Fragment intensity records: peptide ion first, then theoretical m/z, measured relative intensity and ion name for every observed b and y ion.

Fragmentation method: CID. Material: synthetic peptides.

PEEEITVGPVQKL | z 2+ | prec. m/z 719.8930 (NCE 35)
```
227.103, 7 <b2>
260.197, 6 <y2>
356.145, 21 <b3>
370.737, 10 <y7(2+)>
388.255, 10 <y3>
477.803, 2 <y9(2+)>
485.188, 31 <b4>
487.324, 8 <y4>
542.324, 7 <y10(2+)>
584.377, 44 <y5>
598.272, 38 <b5>
606.845, 11 <y11(2+)>
641.398, 100 <y6>
654.346, 80 <b12(2+)>
671.367, 43 <y12(2+)>
699.320, 48 <b6>
740.466, 24 <y7>
798.388, 22 <b7>
841.514, 54 <y8>
855.409, 25 <b8>
952.462, 5 <b9>
954.598, 25 <y9>
1051.531, 14 <b10>
1083.641, 9 <y10>
1179.589, 13 <b11>
1212.683, 20 <y11>
```

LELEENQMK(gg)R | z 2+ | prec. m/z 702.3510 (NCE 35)
```
243.134, 23 <b2>
356.218, 12 <b3>
417.257, 21 <y2>
460.224, 5 <y6(2+)>
485.261, 12 <b4>
524.746, 10 <y7(2+)>
548.297, 25 <y3>
581.288, 100 <y8(2+)>
614.303, 10 <b5>
615.295, 12 <b9(2+)>
645.809, 71 <y9(2+)>
676.356, 33 <y4>
728.346, 7 <b6>
790.399, 39 <y5>
856.405, 7 <b7>
919.441, 38 <y6>
987.445, 8 <b8>
1048.484, 31 <y7>
1161.568, 14 <y8>
1229.583, 16 <b9>
```

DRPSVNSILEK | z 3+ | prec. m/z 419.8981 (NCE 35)
```
147.113, 6 <y1>
228.614, 12 <b4(2+)>
251.665, 7 <y4(2+)>
272.135, 13 <b2>
276.155, 9 <y2>
278.148, 33 <b5(2+)>
295.181, 7 <y5(2+)>
335.169, 49 <b6(2+)>
352.203, 88 <y6(2+)>
378.685, 38 <b7(2+)>
389.239, 100 <y3>
401.737, 7 <y7(2+)>
435.227, 42 <b8(2+)>
456.220, 41 <b4>
491.769, 14 <b9(2+)>
493.779, 6 <y9(2+)>
502.324, 29 <y4>
555.289, 74 <b5>
556.291, 45 <b10(2+)>
571.830, 1 <y10(2+)>
589.356, 45 <y5>
669.331, 14 <b6>
703.398, 61 <y6>
756.363, 9 <b7>
```

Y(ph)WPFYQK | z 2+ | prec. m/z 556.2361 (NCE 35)
```
430.116, 72 <b2>
438.235, 1 <y3>
527.169, 1 <b3>
585.303, 2 <y4>
682.356, 100 <y5>
965.359, 2 <b6>
```

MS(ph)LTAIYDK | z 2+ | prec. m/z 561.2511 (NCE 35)
```
262.140, 20 <y2>
299.046, 20 <b2>
412.130, 8 <b3>
425.203, 100 <y3>
495.731, 4 <y8(2+)>
513.178, 36 <b4>
538.287, 41 <y4>
584.215, 4 <b5>
609.324, 62 <y5>
697.299, 3 <b6>
710.372, 83 <y6>
823.456, 43 <y7>
860.362, 2 <b7>
975.389, 8 <b8>
990.454, 38 <y8>
```

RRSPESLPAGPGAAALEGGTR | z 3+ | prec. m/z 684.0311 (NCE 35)
```
313.672, 31 <b5(2+)>
316.672, 1 <y6(2+)>
333.188, 1 <y3>
357.188, 21 <b6(2+)>
390.210, 50 <y4>
400.242, 22 <b3>
413.730, 13 <b7(2+)>
423.227, 2 <y9(2+)>
451.738, 4 <y10(2+)>
462.257, 11 <b8(2+)>
497.775, 15 <b9(2+)>
500.265, 16 <y11(2+)>
519.252, 17 <y5>
526.286, 18 <b10(2+)>
528.775, 7 <y12(2+)>
564.294, 1 <y13(2+)>
574.812, 6 <b11(2+)>
603.323, 15 <b12(2+)>
612.820, 33 <y14(2+)>
626.337, 5 <b5>
632.336, 19 <y6>
638.841, 21 <b13(2+)>
669.362, 16 <y15(2+)>
674.360, 21 <b14(2+)>
703.373, 32 <y7>
709.879, 20 <b15(2+)>
712.878, 1 <y16(2+)>
713.369, 2 <b6>
766.421, 18 <b16(2+)>
774.410, 42 <y8>
825.926, 4 <y18(2+)>
826.453, 21 <b7>
830.942, 100 <b17(2+)>
845.448, 19 <y9>
859.453, 7 <b18(2+)>
869.442, 2 <y19(2+)>
887.963, 11 <b19(2+)>
902.469, 17 <y10>
938.487, 9 <b20(2+)>
947.492, 14 <y20(2+)>
994.543, 5 <b9>
999.522, 36 <y11>
1051.564, 7 <b10>
1056.543, 29 <y12>
1127.580, 13 <y13>
1224.633, 26 <y14>
1337.717, 2 <y15>
1424.749, 10 <y16>
1650.845, 1 <y18>
```

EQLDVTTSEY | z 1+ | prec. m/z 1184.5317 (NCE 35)
```
499.203, 2 <y4>
585.288, 19 <b5>
600.251, 14 <y5>
686.336, 14 <b6>
699.320, 8 <y6>
787.383, 23 <b7>
814.346, 3 <y7>
874.415, 38 <b8>
927.431, 12 <y8>
1003.458, 100 <b9>
1055.489, 3 <y9>
```

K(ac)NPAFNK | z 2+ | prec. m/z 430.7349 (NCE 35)
```
147.113, 2 <y1>
240.134, 10 <y4(2+)>
261.156, 6 <y2>
285.156, 48 <b2>
408.224, 6 <y3>
453.246, 4 <b4>
479.261, 2 <y4>
576.314, 100 <y5>
600.314, 5 <b5>
690.357, 3 <y6>
714.357, 2 <b6>
```